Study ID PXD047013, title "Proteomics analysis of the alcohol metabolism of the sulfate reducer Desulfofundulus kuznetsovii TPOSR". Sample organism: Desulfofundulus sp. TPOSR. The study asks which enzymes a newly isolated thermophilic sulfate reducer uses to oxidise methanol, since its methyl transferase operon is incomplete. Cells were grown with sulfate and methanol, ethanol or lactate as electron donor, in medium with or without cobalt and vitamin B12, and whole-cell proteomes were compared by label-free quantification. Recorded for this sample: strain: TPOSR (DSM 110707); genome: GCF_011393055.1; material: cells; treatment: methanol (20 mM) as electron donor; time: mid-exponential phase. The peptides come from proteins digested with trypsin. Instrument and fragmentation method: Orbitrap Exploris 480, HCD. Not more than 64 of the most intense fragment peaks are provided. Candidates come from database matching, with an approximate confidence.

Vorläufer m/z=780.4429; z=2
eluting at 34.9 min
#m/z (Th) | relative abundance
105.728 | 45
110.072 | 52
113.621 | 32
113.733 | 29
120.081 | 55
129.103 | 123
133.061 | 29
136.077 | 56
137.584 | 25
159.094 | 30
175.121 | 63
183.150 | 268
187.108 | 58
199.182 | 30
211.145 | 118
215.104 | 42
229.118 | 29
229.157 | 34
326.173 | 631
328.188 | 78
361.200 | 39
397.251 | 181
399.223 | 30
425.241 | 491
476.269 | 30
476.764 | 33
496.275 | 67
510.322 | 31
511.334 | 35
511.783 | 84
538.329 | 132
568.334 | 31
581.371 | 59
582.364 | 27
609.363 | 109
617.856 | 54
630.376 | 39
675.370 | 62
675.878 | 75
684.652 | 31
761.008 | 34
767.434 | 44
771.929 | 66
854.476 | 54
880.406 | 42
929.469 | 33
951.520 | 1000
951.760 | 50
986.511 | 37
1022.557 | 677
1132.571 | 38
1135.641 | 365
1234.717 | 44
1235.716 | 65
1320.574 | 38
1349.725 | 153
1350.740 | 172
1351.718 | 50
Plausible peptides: {"PIDVIAPSHGVIWR": "secure"}
Modifications: none
Theoretical neutral mass: 1558.8620 Da
Bonds covered: 10 of 13
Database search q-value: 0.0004
Protein match: Flavorubredoxin (SAMN02745219_01640, A0A1M6G5M6)
Protein positions: 214-227
Neutral mass: 1558.871 Da
Order not fixed by the main ion series: P1-I2, G10-I12
Ion assignments:
- imm(H), 110.072
- imm(W), 159.094
- y1, 175.121
- a2, 183.150
- int(DV-CO), 187.108
- b2, 211.145
- int(DV), 215.104
- int(ID), 229.118
- b3, 326.173
- int(IDV), 328.188
- y2, 361.200
- int(DVIA), 399.223
- b4, 425.241
- y8²⁺, 476.269
- y9²⁺, 511.783
- b5, 538.329
- a6, 581.371
- b6, 609.363
- y11²⁺, 617.856
- y5, 630.376
- y12²⁺, 675.370
- y12²⁺ M+1, 675.878
- y6, 767.434
- prec-NH3²⁺, 771.929
- y7, 854.476
- y8, 951.520
- y9, 1022.557
- y10, 1135.641
- y11, 1234.717
- y11 M+1, 1235.716
- y12, 1349.725
- y12 M+1, 1350.740